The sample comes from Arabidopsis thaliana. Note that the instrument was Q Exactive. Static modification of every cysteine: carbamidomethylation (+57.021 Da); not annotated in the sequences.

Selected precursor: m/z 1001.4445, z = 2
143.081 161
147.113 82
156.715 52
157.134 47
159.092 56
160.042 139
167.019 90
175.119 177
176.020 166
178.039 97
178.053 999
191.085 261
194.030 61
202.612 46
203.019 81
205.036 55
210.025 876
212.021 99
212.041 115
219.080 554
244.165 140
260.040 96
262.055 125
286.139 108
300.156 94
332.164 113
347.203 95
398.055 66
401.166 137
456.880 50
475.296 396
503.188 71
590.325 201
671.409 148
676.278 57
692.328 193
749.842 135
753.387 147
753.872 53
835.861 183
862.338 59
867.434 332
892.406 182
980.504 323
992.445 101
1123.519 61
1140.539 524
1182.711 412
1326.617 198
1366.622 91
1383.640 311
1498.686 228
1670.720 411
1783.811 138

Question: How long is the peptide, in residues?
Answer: 17 amino acid residues.

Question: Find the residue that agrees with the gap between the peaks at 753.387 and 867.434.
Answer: The residue mass of asparagine (N) is 114.043, which matches the gap of 114.047.

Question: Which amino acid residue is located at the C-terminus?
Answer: Arginine, R.

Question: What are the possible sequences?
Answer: SMIGDDGWCLNYDKATR
Estimated confidence: very strong
Competing matches: none

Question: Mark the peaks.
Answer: Imm-W at 159.09, y1 at 175.12, a2 at 191.09, b2 at 219.08, internal IGD at 286.14, b3 at 332.16, y3 at 347.20, internal IGDD at 401.17, y4 at 475.30, y5 at 590.33, y11 2+ at 692.33, y12 2+ at 749.84, y6 at 753.39, y14 2+ at 835.86, b8 at 862.34, y7 at 867.43, y15 2+ at 892.41, y8 at 980.50, precursor-H2O 2+ at 992.45, y9-NH3 at 1123.52, y9 at 1140.54, y10 at 1326.62, y11-NH3 at 1366.62, y11 at 1383.64, y12 at 1498.69, y14 at 1670.72, y15 at 1783.81

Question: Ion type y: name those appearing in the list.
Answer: y1, y3, y4, y5, y6, y7, y8, y9, y10, y11, y12, y14 and y15.

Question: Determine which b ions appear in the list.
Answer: b2, b3 and b8.

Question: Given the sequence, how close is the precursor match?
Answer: The computed m/z is 1001.4433; the error is therefore +1.2 ppm.